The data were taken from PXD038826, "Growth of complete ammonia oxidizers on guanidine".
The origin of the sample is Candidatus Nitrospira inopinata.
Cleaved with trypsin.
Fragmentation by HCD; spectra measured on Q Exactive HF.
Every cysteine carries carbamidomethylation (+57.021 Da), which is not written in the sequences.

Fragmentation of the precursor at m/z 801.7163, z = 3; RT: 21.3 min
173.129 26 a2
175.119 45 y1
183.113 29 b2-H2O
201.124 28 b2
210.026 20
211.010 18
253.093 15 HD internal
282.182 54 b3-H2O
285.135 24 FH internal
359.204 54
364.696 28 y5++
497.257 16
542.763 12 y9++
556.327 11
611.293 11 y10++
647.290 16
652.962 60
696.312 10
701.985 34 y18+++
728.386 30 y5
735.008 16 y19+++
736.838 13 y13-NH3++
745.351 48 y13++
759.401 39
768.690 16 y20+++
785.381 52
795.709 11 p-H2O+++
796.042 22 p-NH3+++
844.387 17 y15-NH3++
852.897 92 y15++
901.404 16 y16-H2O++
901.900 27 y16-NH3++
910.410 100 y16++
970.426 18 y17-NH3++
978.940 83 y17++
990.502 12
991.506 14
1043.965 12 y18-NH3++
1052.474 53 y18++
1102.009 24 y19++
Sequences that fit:
- VTVFHDTNPGNHGPSDSFYRR | 0.99
Formula: C105H151N33O33 | Theoretical neutral mass: 2402.1152 Da | Bonds covered: 11 of 20 | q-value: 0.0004 | Protein match: DUF3108 domain-containing protein (NITINOP_2239, A0A0S4KXK9) | Location: 86-106 | Protein's organism: Candidatus Nitrospira | Stretches of unproven order: T7-N8, P9-N11, G13-D16, S17-R20